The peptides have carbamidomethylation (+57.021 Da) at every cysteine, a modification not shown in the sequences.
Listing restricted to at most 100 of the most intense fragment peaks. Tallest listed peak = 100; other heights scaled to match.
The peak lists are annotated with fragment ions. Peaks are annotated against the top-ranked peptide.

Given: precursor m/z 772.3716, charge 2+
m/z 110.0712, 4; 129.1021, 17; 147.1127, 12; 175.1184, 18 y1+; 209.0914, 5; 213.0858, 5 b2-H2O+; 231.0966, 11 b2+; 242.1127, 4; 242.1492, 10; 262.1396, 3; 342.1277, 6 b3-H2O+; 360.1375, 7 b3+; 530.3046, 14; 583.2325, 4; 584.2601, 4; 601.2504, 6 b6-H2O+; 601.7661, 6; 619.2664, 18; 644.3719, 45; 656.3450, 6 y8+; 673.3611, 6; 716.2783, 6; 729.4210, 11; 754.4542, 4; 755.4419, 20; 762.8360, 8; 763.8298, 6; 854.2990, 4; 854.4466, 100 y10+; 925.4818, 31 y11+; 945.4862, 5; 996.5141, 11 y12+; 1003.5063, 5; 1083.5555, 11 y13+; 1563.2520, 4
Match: TEETSAAPTPAGAAGGR (confidence 0.99)
PTMs: none | Theoretical neutral mass: 1542.7274 Da | Cleavages seen: 8 of 16 | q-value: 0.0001

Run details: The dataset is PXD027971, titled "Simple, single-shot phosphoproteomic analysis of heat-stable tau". Species listed for the study: Macaca mulatta and Rattus norvegicus. Sample details: material: dorsolateral prefrontal cortex; time: 25.3 years of age; age group: aged; extract: heat-stable fraction, total lysate (unenriched). The proteins underwent trypsin digestion. Data were collected on Q Exactive.